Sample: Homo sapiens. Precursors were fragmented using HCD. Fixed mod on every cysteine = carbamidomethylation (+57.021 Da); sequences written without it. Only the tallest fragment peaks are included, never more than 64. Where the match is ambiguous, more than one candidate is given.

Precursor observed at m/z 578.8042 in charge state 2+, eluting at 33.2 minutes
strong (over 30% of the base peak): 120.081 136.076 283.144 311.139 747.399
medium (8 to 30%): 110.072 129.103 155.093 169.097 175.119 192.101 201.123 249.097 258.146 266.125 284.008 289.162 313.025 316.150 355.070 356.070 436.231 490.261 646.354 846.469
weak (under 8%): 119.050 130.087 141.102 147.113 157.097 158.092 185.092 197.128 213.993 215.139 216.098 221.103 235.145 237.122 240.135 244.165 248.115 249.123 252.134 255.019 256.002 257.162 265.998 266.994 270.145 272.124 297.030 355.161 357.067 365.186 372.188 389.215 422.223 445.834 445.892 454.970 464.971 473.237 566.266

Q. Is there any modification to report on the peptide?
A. No modification to report.

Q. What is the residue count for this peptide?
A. Residue count: 10.

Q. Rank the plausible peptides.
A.
* FYVTGVTNQK: 99%

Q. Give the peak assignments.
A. 120.081 is imm(F); 129.103 is y1-H2O; 130.087 is y1-NH3; 136.076 is imm(Y); 147.113 is y1; 157.097 is int. GV; 201.123 is int. VT; 216.098 is int. TN; 257.162 is y2-H2O; 258.146 is y2-NH3; 283.144 is a2; 311.139 is b2; 372.188 is y3-NH3; 389.215 is y3; 473.237 is y4-NH3; 490.261 is y4; 646.354 is y6; 747.399 is y7; 846.469 is y8